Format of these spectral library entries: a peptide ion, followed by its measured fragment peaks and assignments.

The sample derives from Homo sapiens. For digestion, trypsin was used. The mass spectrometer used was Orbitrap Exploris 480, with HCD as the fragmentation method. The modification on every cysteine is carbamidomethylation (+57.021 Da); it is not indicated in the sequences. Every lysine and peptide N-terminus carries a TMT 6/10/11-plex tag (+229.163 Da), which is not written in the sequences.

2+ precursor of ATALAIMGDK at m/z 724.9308
```
230.170; 999 whole tag
376.275; 602 y1
657.417; 414 b5
120.081; 324
586.375; 317 b4
473.291; 300 b3
1291.708; 274
770.493; 217 b6
679.360; 207 y4
1294.729; 202
110.071; 200
863.484; 175 y6
464.260; 173
301.207; 172 b1
548.325; 163 y3
402.254; 143 b2
1290.689; 142
1293.695; 138
491.282; 134
792.437; 132 y5
273.212; 122 a1
344.212; 119
175.119; 118
1148.659; 113 y9
959.500; 113
1073.590; 107 b9
248.180; 100
1295.695; 90
761.350; 84
463.289; 83
976.575; 82 y7
522.274; 80
489.361; 77
136.076; 76
901.536; 72 b7
771.507; 67
312.156; 66
1219.679; 65
675.373; 61
874.431; 60
775.417; 60 y5-NH3
188.159; 59
1047.611; 58 y8
186.154; 58
173.150; 57
448.240; 56
445.300; 55 a3
558.381; 51 a4
176.160; 51
629.418; 50 a5
875.410; 49
1106.568; 48
793.457; 48
343.256; 46
1001.549; 45
305.159; 44
374.259; 43 a2
1220.638; 42
358.226; 41
838.460; 41
733.354; 40
227.854; 40
316.216; 40
115.087; 39
```
Chance of being right: 99%

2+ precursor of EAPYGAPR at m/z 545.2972
```
230.170; 999 whole tag
255.145; 721 y2-NH3
932.461; 682
110.071; 678
747.387; 628 b5
731.382; 585 y7
248.180; 576
934.474; 574
430.248; 571 b2
175.119; 477 y1
359.211; 442 b1
818.421; 409 b6
536.819; 318
660.344; 292 y6
376.277; 280
790.432; 274 a6
931.474; 250
272.172; 216 y2
447.310; 212
331.215; 211 a1
704.382; 190
115.086; 183
112.086; 182 immonium R-NH3
158.091; 179 y1-NH3
690.358; 163 b4
136.075; 160 immonium Y
673.401; 159
860.425; 152
212.138; 150
576.352; 139
389.178; 138 internal APYG
344.246; 134
402.252; 129 a2
235.119; 113
703.396; 113
538.317; 112
915.485; 106 b7
515.308; 106
662.361; 103
287.190; 102
140.082; 100
527.296; 98 b3
537.311; 94
176.160; 91
467.273; 89
188.159; 89
460.213; 88
386.266; 87
318.145; 85 internal PYG
661.337; 84
343.207; 76 y3
643.317; 76 y6-NH3
120.080; 75
227.840; 74
239.108; 71
918.464; 70
133.042; 70
400.230; 68 y4
273.210; 65
382.219; 65 y4-H2O
141.101; 58
385.238; 57
110.063; 56
563.286; 54 y5
```
Chance of being right: 99%

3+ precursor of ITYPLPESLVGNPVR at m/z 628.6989
```
607.364; 999 b3
120.081; 460
230.170; 432 whole tag
817.499; 431 b5
1067.579; 348 y10
444.302; 331 b2
641.367; 316 y6
542.303; 310 y5
841.492; 300 y8
376.275; 264
227.103; 223 internal PE
110.071; 183
136.076; 182 immonium Y
314.135; 173 internal PES
489.361; 170
296.124; 161 internal PES-H2O
970.532; 160 y9
354.213; 157 y3-NH3
579.370; 139 a3
199.107; 129 internal PE-CO
789.513; 122
519.812; 113
327.131; 113
589.359; 110 b3-H2O
175.119; 104 y1
473.332; 95
248.180; 90
563.340; 82
754.446; 77 y7
704.423; 68 b4
426.289; 63 b2-H2O
343.254; 63 b1
485.284; 63 y4
475.345; 61
1049.566; 61 y10-H2O
120.146; 54
171.562; 50
133.043; 47
345.142; 46
197.128; 45 internal PV
```
Chance of being right: 99%

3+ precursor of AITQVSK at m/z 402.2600
```
463.307; 999 y2
414.291; 418 b2
301.207; 369 b1
497.328; 362 b3-H2O
376.275; 351 y1
515.339; 304 b3
643.397; 272 b4
562.376; 242 y3
230.170; 217 whole tag
532.365; 148
193.652; 99
249.167; 98
183.113; 97
615.402; 93 a4
471.309; 89
386.297; 89 a2
248.180; 86
273.212; 71 a1
673.409; 68 y4-NH3
625.387; 64 b4-H2O
110.071; 54
514.353; 50
120.081; 48
442.277; 43
257.681; 39
599.372; 32
460.289; 31
462.305; 31
366.719; 30
352.719; 28
318.235; 27
445.297; 26 y2-H2O
281.169; 26
175.119; 25
487.349; 25 a3
488.343; 25
232.158; 24 y2^2
421.248; 24
463.754; 23
212.102; 23 internal TQ-H2O
240.134; 22
544.367; 20 y3-H2O
489.359; 20
473.286; 19
435.248; 16
374.259; 16
258.178; 15
496.332; 15
173.149; 14
413.294; 14
618.403; 14
119.081; 13
155.118; 13
340.220; 13
389.249; 12
582.344; 12
230.113; 12 internal TQ
529.295; 12
571.377; 12
157.133; 12
336.715; 11 y4-H2O^2
375.270; 11
447.312; 11
182.129; 11
```
Chance of being right: 99%

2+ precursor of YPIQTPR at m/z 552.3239
```
230.170; 999 whole tag
711.415; 677 y6
393.233; 554 b1
946.515; 479
948.524; 389
255.145; 374 y2-NH3
365.238; 321 a1
603.370; 311 b3
248.180; 309
731.428; 281 b4
530.311; 192
272.171; 179 y2
175.119; 168 y1
945.517; 142
874.478; 135
339.204; 134 internal PIQ
667.389; 113
110.071; 104
832.478; 100 b5
902.491; 93
440.249; 89 internal PIQT
183.149; 88 internal PI-CO
575.376; 83 a3
158.092; 78 y1-NH3
376.276; 77
490.284; 75 b2
140.082; 72
694.393; 70 y6-NH3
904.503; 67
112.087; 67 immonium R-NH3
501.276; 64 y4
703.432; 61 a4
115.087; 61
356.192; 60 y3-NH3
929.497; 60
136.076; 59 immonium Y
188.160; 59
120.081; 57
788.459; 54
212.139; 50
931.504; 49
173.149; 49
176.160; 48
186.153; 45
373.219; 44 y3
211.143; 43 internal PI
614.361; 43 y5
288.193; 43
520.298; 40
175.157; 38
928.490; 38
804.491; 37
693.401; 36 y6-H2O
543.318; 35 prec-H2O^2
245.647; 35
814.472; 33 b5-H2O
447.312; 31
273.212; 31
537.763; 30
620.394; 29
805.480; 28
116.071; 28
830.450; 27
230.111; 27 internal QT
```
Chance of being right: 99%

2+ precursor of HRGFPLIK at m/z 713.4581
```
230.170; 999 whole tag
699.504; 717
727.418; 551 b4
376.275; 539 y1
1268.782; 362
1271.795; 300
626.371; 289
937.555; 252 b6
489.360; 247 y2
598.375; 195
800.545; 164
1050.640; 158 b7
110.071; 146 immonium H
1196.744; 145
1267.781; 143
683.396; 138
248.180; 132
709.406; 113 b4-H2O
909.561; 108 a6
120.081; 75 immonium F
188.159; 71
513.286; 71
691.453; 67
136.076; 63
691.945; 62
542.371; 57
211.144; 56
602.444; 55 y3
359.209; 52
186.153; 51
605.317; 50
704.951; 49 prec-NH3^2
1068.679; 47
545.382; 46
331.215; 45
485.293; 43
1067.700; 42
544.384; 40
173.149; 39
1250.770; 39
1022.644; 39 a7
176.160; 38
1273.836; 37
701.518; 36
704.456; 34 prec-H2O^2
784.441; 33
1224.762; 32
183.148; 32
541.377; 29
1253.809; 29
175.119; 28
458.281; 27
369.212; 26
913.628; 26
1252.798; 26
284.125; 26
756.523; 26
1178.735; 26
897.522; 25
970.414; 25
596.803; 24
806.456; 23 b5-H2O
447.311; 23
762.472; 23
```
Chance of being right: 90%